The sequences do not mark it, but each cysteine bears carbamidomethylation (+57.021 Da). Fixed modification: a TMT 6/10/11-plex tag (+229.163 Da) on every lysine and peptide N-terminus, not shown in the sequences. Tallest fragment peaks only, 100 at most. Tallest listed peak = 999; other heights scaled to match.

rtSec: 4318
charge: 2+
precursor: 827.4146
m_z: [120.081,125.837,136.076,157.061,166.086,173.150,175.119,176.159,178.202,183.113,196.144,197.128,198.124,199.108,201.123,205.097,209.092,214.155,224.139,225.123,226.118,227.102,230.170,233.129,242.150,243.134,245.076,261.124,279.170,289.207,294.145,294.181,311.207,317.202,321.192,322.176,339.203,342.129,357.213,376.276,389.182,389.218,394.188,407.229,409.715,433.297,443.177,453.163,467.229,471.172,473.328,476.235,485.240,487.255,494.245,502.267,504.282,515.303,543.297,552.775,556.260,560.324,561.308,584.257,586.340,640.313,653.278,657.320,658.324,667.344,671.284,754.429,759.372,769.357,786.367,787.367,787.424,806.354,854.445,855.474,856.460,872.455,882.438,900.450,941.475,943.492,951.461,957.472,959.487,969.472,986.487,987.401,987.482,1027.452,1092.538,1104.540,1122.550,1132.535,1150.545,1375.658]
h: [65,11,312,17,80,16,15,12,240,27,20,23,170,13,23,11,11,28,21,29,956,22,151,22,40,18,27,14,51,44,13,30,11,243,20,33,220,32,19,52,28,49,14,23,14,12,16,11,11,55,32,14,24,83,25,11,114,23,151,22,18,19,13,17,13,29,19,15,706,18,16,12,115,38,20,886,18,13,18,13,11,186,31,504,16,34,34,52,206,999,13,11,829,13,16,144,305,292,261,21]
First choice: SPEDELSYPQLF
Probability: 99%
Mods: only the fixed ones
Share of listed intensity explained: 87%
Organism: Mus musculus
Ions assigned: 120.081 (immonium F) | 136.076 (immonium Y) | 166.086 (y1) | 183.113 (int(LS-18)) | 198.124 (int(PQ-28)) | 199.108 (int(PE-28)) | 201.123 (int(LS)) | 209.092 (int(PE-18)) | 214.155 (int(QL-28)) | 225.123 (int(EL-18)) | 226.118 (int(PQ)) | 227.102 (int(PE)) | 230.170 (tag ion) | 233.129 (int(YP-28)) | 242.150 (int(QL)) | 243.134 (int(EL)) | 245.076 (int(ED)) | 261.124 (int(YP)) | 279.170 (y2) | 289.207 (a1) | 317.202 (b1) | 339.203 (int(PQL)) | 342.129 (int(PED)) | 389.182 (int(YPQ)) | 389.218 (y3-18) | 407.229 (y3) | 471.172 (int(PEDE)) | 487.255 (y4-17) | 502.267 (int(YPQL)) | 504.282 (y4) | 515.303 (a3) | 543.297 (b3) | 584.257 (int(PEDEL)) | 640.313 (b4-18) | 658.324 (b4) | 667.344 (y5) | 671.284 (int(PEDELS)) | 759.372 (a5) | 769.357 (b5-18) | 787.367 (b5) | 872.455 (a6) | 882.438 (b6-18) | 900.450 (b6) | 959.487 (a7) | 969.472 (b7-18) | 987.482 (b7) | 1122.550 (a8) | 1132.535 (b8-18) | 1150.545 (b8) | 1375.658 (b10)

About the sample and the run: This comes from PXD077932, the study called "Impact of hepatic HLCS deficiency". The sample material stems from Mus musculus. Sample details: run type: fraction series; material: liver; genotype: Hlcs floxed; time: 24 h fasted; tmt mix: eGFP-injected control and iCre-injected Hlcs liver knockout; fraction: 18. Digestion was done with trypsin. Recorded with HCD fragmentation (instrument: Orbitrap Fusion Lumos).